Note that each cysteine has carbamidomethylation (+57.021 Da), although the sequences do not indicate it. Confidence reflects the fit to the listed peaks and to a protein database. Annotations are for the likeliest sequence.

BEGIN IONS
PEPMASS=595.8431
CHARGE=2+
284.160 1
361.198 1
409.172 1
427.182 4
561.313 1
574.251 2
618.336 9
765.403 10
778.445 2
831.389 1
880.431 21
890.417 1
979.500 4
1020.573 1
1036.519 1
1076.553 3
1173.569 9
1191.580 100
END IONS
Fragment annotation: y5 = 778.445; y7 = 1020.573
Match: VAELFEK(hib)LR 40% / another sequence or form 60%
Precursor neutral mass: 1189.672 Da

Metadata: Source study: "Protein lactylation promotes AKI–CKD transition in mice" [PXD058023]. Sample source (organism): Mus musculus. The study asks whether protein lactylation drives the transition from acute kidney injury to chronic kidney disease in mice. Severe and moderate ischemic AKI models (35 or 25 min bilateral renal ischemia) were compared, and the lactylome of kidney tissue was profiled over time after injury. Experimental condition: material: kidney. For digestion, trypsin was used. Acquisition instrument: timsTOF Pro. Note that fragments of known charge are reported as if singly charged.